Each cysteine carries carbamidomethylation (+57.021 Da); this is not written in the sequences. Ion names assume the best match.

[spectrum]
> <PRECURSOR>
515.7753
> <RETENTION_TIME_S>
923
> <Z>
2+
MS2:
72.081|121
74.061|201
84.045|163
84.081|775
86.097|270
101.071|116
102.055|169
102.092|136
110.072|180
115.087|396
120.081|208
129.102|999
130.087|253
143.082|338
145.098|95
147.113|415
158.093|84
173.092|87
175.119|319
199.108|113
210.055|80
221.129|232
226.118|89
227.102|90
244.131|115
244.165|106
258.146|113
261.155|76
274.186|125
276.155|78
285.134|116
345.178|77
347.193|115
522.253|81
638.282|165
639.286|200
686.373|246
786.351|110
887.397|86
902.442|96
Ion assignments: 147.113 y1 +K | 276.155 y2 +E | 347.193 y3 +A | 686.373 y6 +PEL | 902.442 y8 +TD | 345.178 b3 +KTD | 129.102 y1-H2O | 130.087 y1-NH3 | 258.146 y2-H2O | 74.061 T immonium | 84.045 E-H2O immonium | 84.081 K-NH3 immonium | 86.097 L/I immonium | 102.055 E immonium
Suggested sequence: KTDPELAEK (0.75); or KDTPELAEK (0.20)

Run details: The study covers Caenorhabditis elegans and Homo sapiens. Digestion of the proteins employed trypsin. The peptide ions were fragmented by HCD; the mass spectrometer was Q Exactive HF.